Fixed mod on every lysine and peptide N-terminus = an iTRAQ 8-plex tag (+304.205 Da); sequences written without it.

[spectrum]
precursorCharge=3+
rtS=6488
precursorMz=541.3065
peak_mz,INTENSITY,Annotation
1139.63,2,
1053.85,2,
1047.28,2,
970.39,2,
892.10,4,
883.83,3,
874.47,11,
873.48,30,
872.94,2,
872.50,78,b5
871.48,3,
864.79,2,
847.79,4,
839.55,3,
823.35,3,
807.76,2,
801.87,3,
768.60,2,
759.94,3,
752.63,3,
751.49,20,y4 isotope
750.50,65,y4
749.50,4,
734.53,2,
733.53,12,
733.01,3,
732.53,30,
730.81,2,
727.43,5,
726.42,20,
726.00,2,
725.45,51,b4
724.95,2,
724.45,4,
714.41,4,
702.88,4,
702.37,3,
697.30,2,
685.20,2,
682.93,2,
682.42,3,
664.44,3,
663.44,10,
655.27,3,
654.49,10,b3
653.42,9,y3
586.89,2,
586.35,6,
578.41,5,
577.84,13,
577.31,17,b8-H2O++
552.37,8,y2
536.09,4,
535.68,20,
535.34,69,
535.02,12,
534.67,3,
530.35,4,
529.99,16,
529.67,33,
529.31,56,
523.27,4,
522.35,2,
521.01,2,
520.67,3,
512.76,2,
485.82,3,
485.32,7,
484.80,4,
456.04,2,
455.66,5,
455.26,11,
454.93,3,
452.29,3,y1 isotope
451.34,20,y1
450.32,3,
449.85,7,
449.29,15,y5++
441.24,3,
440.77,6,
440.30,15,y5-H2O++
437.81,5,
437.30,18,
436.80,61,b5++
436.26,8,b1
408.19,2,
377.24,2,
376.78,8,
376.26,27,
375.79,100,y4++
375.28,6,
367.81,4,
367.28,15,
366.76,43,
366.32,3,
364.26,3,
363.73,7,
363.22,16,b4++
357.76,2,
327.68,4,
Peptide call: MFAAFPTTK
Estimated confidence: firm
Monoisotopic mass: 1620.9159 Da
Matched intensity: 43%
Backbone bonds with an ion: 7 of 8
Measured neutral mass: 1620.898 Da
Residues whose order the peaks leave open: F2-A3

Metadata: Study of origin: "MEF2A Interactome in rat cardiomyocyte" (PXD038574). Material from Rattus norvegicus was analysed. Cleaved with trypsin. The instrument was Orbitrap Fusion, and the fragmentation method was CID. Fragment masses are of low resolution, good to about 0.5 m/z.